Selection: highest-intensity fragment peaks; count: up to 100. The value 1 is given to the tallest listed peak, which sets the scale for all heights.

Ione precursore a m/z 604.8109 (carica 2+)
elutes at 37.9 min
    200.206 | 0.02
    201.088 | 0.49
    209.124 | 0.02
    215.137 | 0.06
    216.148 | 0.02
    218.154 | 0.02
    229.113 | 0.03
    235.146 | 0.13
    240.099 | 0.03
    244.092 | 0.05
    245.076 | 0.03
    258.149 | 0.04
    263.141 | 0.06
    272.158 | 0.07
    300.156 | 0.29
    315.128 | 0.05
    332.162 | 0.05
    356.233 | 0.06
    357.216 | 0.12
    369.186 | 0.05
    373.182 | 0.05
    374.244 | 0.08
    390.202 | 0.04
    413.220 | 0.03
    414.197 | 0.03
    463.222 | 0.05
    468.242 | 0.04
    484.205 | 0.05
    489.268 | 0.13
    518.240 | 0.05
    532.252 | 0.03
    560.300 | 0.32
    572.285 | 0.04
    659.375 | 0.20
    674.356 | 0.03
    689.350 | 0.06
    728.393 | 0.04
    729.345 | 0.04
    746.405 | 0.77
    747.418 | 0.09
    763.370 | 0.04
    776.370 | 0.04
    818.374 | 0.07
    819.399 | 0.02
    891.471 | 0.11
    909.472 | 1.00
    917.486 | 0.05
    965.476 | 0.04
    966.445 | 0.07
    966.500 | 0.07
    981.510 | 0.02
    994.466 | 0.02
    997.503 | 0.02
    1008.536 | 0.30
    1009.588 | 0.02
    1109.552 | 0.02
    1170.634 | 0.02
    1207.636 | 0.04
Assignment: AEVYSVADQVK
How sure: 99%
Molecular formula: C53H85N13O19
Error: -1.0 ppm
Matched intensity: 75%
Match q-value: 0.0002
Measured neutral mass: 1207.607 Da
Residues the ladder does not order: A1-E2, Q9-K11
Annotated peaks: b2 201.088; internal VY-CO 235.146; internal DQ 244.092; internal VY 263.141; a3 272.158; b3 300.156; internal ADQ 315.128; y3-H2O 356.233; y3-NH3 357.216; y3 374.244; internal VADQ 414.197; b4 463.222; y4 489.268; y5 560.300; y6 659.375; y7-H2O 728.393; y7 746.405; y8-H2O 891.471; y8 909.472; y9 1008.536

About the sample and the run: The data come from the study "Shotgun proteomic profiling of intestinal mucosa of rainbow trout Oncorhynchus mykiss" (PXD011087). The biological source of the sample is Oncorhynchus mykiss. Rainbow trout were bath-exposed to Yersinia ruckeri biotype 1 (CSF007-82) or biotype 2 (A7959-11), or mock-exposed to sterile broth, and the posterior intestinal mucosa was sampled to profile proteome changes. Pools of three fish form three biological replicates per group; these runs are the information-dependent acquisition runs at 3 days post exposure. The sample: material: posterior intestinal mucosa; treatment: Yersinia ruckeri biotype 2 (A7959-11) bath exposure; time: 3 days post exposure; extract: FASP tryptic digest. Protease: trypsin. Instrument | TripleTOF 5600.